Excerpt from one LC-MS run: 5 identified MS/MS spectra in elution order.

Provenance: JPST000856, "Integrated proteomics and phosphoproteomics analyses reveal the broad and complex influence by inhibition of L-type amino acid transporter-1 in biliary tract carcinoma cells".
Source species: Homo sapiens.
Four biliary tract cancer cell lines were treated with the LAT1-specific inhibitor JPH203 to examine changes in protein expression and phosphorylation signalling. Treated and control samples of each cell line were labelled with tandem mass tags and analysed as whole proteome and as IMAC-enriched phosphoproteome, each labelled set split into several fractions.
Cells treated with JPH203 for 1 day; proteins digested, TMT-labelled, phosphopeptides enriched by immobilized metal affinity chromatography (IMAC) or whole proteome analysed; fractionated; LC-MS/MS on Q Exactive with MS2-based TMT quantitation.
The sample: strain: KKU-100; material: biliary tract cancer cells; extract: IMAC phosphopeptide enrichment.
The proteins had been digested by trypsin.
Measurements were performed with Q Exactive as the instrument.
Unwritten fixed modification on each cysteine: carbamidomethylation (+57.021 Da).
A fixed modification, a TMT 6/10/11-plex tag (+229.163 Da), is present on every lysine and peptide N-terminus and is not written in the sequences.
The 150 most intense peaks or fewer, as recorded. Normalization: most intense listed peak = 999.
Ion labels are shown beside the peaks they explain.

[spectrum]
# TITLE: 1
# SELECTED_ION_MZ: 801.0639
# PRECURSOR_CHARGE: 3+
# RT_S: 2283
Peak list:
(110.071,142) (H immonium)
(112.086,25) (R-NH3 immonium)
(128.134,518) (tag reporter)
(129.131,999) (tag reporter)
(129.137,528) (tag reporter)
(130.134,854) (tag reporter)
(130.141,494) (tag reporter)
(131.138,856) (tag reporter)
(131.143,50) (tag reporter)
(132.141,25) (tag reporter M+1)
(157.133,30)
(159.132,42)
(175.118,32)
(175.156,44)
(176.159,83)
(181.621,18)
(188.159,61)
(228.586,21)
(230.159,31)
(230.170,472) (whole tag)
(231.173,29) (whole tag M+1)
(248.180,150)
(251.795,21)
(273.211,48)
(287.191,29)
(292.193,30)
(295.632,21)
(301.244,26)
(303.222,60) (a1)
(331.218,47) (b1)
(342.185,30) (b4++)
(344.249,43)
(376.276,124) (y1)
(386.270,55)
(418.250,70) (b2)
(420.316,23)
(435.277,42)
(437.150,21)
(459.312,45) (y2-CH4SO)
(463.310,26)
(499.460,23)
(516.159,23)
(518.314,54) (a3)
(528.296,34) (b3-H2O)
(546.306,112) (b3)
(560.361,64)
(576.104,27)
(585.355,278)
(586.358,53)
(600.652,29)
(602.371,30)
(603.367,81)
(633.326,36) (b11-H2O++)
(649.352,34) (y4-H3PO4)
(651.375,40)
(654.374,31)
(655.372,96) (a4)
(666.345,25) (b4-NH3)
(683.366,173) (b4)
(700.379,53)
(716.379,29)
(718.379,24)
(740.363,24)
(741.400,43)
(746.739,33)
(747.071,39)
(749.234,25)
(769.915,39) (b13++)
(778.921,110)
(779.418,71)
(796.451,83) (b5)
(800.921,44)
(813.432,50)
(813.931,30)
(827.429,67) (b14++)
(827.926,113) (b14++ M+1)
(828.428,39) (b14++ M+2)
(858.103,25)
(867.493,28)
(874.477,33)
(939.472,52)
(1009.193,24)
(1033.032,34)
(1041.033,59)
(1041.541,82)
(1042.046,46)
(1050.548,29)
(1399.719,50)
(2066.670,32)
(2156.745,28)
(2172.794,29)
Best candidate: TSQHLGSGQSAVRN(+0.98)GS(+79.97)M(+15.99)K picked at isotope +1 (good, 85%)
Modifications: deamidation on N14, phosphorylation on S16 and oxidation on M17
Chemical formula: C89[13C]8H165N28[15N]2O36PS
Calculated mass: 2399.1670 Da
Matched intensity: 70%
Taxon: Homo sapiens
Precursor neutral mass: 2400.170 Da (M+1 peak)

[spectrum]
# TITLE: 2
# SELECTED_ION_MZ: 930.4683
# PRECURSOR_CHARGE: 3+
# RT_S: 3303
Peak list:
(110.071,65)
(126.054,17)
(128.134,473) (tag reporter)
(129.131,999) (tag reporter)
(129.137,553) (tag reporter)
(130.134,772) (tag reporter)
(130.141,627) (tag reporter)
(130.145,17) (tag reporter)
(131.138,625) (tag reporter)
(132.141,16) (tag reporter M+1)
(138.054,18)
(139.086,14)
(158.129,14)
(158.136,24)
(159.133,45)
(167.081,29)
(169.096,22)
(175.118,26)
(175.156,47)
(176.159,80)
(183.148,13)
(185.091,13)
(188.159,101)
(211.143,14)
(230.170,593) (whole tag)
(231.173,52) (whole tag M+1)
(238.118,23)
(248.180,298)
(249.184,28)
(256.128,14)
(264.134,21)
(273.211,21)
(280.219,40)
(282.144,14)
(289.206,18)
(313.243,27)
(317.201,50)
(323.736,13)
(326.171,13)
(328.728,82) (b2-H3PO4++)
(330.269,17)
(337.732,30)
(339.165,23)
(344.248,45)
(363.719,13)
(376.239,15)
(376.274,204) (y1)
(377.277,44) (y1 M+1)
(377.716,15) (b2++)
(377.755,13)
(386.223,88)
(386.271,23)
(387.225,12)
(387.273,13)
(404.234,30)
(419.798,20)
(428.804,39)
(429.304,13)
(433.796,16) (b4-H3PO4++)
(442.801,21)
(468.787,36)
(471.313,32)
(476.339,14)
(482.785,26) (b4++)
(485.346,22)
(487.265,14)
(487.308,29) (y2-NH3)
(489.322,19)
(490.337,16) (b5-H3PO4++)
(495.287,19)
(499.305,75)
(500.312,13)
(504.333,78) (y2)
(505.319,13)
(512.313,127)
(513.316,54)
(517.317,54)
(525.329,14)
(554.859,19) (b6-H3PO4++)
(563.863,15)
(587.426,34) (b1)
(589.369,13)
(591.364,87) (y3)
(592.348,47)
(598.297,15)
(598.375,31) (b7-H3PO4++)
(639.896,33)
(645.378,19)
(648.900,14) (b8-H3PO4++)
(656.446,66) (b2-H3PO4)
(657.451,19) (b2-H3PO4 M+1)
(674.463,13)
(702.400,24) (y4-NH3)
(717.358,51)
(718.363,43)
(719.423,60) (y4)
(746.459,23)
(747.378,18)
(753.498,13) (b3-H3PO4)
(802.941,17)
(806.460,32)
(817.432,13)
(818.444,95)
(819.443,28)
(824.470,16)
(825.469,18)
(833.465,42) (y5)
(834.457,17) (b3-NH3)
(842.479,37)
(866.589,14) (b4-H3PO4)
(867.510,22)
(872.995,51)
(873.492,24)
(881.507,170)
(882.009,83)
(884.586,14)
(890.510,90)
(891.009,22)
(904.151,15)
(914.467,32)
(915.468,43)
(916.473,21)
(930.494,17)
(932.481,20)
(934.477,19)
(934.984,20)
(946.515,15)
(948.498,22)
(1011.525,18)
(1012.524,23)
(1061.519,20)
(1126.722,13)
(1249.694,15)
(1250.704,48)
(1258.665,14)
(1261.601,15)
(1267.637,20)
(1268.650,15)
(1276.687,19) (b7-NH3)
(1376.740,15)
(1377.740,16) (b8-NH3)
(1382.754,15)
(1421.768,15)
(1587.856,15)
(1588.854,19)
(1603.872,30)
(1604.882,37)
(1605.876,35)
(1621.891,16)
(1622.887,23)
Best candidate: KS(+79.97)PLIESTANM(+15.99)DNNQSQK picked at isotope +1 (good, 95%)
Modifications: phosphorylation on S2 and oxidation on M11
Chemical formula: C105[13C]12H198N28[15N]3O42PS
Calculated mass: 2787.4083 Da
Matched intensity: 61%
Taxon: Homo sapiens
Precursor neutral mass: 2788.383 Da (M+1 peak)

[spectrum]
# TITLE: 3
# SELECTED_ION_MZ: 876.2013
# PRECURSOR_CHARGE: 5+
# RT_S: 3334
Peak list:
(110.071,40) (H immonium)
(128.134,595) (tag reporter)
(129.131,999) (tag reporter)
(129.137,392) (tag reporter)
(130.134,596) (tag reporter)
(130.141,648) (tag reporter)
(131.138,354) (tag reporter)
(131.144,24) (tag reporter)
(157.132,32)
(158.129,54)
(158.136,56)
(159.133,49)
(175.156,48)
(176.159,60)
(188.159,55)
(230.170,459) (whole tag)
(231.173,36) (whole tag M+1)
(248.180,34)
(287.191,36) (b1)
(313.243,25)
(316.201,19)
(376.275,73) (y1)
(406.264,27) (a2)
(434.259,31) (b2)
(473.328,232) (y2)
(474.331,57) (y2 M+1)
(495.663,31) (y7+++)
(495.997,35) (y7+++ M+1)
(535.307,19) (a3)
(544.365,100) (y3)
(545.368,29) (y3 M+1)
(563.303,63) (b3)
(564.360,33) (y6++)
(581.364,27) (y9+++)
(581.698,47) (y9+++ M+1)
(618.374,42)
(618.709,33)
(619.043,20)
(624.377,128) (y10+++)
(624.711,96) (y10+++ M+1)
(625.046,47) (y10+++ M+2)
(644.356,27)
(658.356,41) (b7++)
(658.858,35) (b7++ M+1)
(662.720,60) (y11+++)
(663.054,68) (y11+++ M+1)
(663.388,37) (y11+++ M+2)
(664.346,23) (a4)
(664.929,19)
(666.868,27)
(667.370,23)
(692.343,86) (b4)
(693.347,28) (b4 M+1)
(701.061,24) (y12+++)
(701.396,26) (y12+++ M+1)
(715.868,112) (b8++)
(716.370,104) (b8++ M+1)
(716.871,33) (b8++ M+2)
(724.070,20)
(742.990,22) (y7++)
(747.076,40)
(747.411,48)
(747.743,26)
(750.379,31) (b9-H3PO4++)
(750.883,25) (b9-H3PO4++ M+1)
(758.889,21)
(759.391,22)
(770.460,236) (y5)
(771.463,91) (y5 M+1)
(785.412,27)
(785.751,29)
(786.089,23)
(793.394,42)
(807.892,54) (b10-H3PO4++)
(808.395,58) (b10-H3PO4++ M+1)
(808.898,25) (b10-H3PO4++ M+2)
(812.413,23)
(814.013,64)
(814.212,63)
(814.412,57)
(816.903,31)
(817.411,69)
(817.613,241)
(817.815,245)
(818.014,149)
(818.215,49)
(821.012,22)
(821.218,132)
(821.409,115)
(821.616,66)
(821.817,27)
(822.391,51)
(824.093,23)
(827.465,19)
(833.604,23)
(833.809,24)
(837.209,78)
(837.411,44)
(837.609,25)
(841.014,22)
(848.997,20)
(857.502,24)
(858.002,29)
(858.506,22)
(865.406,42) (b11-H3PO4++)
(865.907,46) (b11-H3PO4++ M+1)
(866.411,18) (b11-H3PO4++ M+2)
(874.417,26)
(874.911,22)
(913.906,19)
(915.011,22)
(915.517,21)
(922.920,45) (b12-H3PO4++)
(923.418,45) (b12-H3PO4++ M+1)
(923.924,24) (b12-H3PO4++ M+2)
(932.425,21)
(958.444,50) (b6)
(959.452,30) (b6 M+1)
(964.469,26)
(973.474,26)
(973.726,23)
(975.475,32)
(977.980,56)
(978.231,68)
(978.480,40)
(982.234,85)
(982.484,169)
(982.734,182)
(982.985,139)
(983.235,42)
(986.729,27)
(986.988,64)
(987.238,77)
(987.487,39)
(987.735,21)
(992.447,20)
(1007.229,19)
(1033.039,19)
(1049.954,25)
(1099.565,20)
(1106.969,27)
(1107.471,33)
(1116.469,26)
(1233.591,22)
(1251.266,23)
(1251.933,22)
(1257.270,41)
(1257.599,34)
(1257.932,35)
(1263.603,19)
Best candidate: GFEEEHKDS(+79.97)DDDS(+79.97)S(+79.97)DDEQEKKPEAPK (firm, 98%)
Modifications: phosphorylation on S9, phosphorylation on S13 and phosphorylation on S14
Chemical formula: C162[13C]20H286N38[15N]5O74P3
Calculated mass: 4375.9674 Da
Matched intensity: 61%
Taxon: Homo sapiens
Precursor neutral mass: 4375.970 Da

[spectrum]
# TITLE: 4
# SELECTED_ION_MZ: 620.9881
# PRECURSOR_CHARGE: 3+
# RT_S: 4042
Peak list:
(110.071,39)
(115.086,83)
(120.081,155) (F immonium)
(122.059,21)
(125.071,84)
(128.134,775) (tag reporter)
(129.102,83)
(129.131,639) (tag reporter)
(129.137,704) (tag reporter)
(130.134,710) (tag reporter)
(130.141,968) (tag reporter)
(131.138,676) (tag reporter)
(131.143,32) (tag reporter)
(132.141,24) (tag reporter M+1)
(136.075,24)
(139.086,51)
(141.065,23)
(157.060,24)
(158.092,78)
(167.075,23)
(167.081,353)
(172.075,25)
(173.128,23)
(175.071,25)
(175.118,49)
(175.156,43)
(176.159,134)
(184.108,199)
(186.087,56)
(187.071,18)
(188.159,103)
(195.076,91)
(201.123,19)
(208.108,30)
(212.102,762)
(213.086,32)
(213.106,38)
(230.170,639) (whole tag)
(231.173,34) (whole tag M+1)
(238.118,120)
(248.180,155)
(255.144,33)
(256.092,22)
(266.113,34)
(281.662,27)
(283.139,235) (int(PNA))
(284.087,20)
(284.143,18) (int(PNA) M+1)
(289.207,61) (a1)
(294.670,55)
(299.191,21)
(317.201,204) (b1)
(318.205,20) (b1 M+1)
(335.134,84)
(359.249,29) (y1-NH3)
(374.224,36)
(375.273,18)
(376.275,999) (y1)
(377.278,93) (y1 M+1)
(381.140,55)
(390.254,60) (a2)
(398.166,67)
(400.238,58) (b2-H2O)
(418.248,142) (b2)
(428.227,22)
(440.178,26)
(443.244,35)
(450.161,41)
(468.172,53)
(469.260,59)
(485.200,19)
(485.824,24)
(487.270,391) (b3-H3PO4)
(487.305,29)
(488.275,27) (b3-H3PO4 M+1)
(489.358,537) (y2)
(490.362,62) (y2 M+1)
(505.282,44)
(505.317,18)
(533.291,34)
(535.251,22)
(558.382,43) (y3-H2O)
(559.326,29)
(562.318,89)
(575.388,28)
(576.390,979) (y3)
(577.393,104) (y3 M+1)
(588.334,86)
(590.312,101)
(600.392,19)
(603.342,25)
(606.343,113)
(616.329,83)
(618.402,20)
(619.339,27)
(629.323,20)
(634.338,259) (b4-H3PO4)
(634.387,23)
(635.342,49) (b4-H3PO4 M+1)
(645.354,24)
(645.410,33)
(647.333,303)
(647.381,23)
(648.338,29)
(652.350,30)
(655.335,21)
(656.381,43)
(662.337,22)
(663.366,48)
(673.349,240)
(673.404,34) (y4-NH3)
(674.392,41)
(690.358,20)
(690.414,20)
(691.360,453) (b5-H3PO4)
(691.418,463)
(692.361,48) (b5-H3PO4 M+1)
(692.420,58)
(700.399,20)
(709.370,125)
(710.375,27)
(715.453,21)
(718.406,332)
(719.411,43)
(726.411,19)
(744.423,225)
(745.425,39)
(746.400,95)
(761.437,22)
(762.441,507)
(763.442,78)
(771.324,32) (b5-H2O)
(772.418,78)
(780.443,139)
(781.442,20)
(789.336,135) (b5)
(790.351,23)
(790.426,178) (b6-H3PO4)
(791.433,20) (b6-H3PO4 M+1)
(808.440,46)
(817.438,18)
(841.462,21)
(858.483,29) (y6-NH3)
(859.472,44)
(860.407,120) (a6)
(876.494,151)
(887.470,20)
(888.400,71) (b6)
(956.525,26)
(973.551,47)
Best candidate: STS(+79.97)FGVPNANSIK picked at isotope +1 (good, 90%)
Modifications: phosphorylation on S3
Chemical formula: C73[13C]8H133N18[15N]2O27P
Calculated mass: 1858.9596 Da
Matched intensity: 58%
Taxon: Homo sapiens
Precursor neutral mass: 1859.942 Da (M+1 peak)

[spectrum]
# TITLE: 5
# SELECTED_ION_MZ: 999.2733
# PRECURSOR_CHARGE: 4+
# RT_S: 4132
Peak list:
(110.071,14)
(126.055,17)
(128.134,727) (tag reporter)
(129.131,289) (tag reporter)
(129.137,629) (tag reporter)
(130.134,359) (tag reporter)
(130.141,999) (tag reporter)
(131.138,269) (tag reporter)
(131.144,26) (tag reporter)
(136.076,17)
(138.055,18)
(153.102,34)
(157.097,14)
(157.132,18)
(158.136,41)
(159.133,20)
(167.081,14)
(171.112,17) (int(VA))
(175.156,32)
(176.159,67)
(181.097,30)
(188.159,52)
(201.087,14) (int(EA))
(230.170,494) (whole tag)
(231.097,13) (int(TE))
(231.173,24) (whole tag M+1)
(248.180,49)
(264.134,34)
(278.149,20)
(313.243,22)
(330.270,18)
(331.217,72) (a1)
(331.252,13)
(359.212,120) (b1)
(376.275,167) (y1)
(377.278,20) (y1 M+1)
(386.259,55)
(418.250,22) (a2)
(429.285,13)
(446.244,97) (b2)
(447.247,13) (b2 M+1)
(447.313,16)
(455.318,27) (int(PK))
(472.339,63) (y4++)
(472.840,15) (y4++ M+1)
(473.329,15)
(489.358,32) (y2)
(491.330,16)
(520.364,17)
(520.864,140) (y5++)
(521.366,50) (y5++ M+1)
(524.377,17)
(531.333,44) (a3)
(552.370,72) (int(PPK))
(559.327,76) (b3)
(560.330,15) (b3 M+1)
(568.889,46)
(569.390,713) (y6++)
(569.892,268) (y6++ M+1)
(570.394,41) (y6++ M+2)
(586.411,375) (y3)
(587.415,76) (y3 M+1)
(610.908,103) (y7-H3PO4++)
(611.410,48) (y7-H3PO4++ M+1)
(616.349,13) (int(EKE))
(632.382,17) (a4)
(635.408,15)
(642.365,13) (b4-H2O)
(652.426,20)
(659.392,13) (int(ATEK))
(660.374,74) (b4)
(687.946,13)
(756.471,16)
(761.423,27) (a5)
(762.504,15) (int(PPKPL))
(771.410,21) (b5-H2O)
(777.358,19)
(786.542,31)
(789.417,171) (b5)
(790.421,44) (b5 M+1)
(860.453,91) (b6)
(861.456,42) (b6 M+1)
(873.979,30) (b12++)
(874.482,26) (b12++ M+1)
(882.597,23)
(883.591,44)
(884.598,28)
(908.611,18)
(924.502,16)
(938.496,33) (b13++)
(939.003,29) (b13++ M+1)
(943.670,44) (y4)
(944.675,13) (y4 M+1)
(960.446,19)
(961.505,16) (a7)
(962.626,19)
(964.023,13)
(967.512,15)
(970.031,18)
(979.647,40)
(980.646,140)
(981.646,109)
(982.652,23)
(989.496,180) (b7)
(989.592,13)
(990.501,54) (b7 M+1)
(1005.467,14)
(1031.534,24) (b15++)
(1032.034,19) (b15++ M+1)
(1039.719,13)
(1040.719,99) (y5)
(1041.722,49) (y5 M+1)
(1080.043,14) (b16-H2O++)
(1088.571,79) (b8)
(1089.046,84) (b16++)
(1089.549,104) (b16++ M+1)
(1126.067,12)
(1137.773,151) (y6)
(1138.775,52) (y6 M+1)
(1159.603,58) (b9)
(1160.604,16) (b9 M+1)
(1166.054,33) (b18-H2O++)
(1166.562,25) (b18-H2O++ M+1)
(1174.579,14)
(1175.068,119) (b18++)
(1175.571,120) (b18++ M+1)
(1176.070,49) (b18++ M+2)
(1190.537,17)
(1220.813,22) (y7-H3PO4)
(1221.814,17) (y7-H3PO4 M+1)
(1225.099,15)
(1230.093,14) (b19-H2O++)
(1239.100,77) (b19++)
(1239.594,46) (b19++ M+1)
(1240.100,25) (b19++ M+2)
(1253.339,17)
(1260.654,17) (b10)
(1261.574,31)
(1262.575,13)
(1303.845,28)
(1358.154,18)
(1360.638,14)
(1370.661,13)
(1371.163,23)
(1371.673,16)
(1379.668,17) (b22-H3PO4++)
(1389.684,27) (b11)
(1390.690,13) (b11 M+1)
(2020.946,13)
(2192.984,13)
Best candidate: ESLTEAEVATEKEGEDGDQPTT(+79.97)PPKPLK picked at isotope +1 (firm, 98%)
Modifications: phosphorylation on T22
Chemical formula: C159[13C]16H287N36[15N]4O62P
Calculated mass: 3992.0690 Da
Matched intensity: 84%
Taxon: Homo sapiens
Precursor neutral mass: 3993.064 Da (M+1 peak)